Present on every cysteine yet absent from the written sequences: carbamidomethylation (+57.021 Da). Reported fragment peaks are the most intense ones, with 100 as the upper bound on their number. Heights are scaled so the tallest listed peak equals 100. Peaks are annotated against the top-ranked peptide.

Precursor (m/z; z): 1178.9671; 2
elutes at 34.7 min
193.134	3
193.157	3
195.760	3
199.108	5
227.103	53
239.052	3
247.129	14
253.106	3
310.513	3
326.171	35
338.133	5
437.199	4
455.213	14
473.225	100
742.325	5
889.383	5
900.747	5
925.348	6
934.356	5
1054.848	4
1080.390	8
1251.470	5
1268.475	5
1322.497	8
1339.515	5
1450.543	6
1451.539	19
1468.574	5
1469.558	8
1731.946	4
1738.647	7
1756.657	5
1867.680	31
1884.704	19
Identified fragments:
473.225,y4
227.103,EP internal
326.171,PEV internal
1867.680,b17-NH3
1884.704,b17
1451.539,b13-NH3
455.213,y4-H2O
247.129,y2
1080.390,b9-NH3
1322.497,b12-NH3
1738.647,b16-NH3
1450.543,b13-H2O
1468.574,b13
1251.470,b11-NH3
199.108,EP-CO internal
1268.475,b11
889.383,y8
1339.515,b12
934.356,b17-NH3^2
Proposed peptides: {"QTENHDEQDGNAEGTEEPEVE": "90%"}
Chemical formula: C92H137N27O46
Matched intensity: 84%
Bonds covered: 5 of 20
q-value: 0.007
Source protein: Uncharacterized protein (GL50803_009780, A8BFU4)
Position in protein: 229-249
Measured neutral mass: 2355.920 Da

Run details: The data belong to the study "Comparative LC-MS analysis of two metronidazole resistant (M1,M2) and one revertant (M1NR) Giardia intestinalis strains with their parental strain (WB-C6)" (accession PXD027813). In terms of species, the sample is from Giardia lamblia ATCC 50803. Conditions of this sample: material: trophozoite cells; medium: TYI-S-33; strain: WB-C6; genotype: parental, metronidazole sensitive. For digestion, trypsin was used. Peptides were fragmented with HCD and the spectra were recorded on Q Exactive Plus.